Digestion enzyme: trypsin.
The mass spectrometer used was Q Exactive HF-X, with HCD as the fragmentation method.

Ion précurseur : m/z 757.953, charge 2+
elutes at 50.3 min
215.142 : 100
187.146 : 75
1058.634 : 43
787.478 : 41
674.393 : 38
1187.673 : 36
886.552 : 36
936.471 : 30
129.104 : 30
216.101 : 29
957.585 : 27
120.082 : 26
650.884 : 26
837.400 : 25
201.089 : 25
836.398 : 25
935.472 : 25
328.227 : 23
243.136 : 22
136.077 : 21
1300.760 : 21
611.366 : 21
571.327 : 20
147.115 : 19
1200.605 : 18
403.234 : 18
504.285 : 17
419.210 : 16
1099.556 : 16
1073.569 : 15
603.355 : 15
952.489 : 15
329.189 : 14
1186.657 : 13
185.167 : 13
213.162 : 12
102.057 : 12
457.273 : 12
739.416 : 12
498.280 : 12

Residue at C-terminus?
K, lysine.

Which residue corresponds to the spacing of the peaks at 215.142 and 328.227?
That is a gap of 113.085, so it matches leucine or isoleucine (L/I) (residue mass 113.084).

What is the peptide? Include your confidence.
TLLETAVIAVDNKK
Confidence: very high, 99%

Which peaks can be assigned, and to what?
{"imm. E": 102.057, "y1-18": 129.104, "y1": 147.115, "internal VI-28": 185.167, "a2": 187.146, "internal VI": 213.162, "b2": 215.142, "internal LE": 243.136, "b3": 328.227, "b4": 457.273, "y4": 504.285, "y5": 603.355, "y12^2": 650.884, "y6": 674.393, "y7": 787.478, "y8": 886.552, "y9": 957.585, "y10": 1058.634, "y11": 1187.673, "y12": 1300.760}